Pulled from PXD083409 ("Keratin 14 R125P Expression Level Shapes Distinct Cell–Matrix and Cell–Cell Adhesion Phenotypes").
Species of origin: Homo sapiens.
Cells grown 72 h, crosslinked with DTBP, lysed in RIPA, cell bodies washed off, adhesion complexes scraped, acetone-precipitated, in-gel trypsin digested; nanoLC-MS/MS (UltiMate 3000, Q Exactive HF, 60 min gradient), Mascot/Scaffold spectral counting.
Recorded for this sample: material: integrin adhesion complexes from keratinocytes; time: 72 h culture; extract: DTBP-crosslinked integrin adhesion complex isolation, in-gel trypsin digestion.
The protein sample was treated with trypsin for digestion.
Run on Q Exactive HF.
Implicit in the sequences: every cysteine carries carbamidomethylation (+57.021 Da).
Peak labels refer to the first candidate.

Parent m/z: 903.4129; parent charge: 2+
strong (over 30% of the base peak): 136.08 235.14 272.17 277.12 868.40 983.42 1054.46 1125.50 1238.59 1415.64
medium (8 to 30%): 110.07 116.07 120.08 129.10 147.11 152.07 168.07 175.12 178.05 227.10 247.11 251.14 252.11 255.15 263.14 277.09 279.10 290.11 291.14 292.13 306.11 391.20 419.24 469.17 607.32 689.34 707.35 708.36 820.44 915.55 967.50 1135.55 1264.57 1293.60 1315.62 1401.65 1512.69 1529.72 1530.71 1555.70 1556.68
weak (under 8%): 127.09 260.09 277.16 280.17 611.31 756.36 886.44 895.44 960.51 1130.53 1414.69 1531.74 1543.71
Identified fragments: 110.07 (Imm-H); 116.07 (y1); 120.08 (Imm-F); 227.10 (y2-H2O); 252.11 (b2); 689.34 (b7-H2O); 707.35 (b7); 820.44 (b8); 967.50 (b9); 1130.53 (b10); 1315.62 (b12); 1414.69 (b13); 1543.71 (b14-H2O)
Candidate: HNPTGTVLFM(diox)GQVM(ox)EP [toss-up]
Precursor neutral mass: 1804.811 Da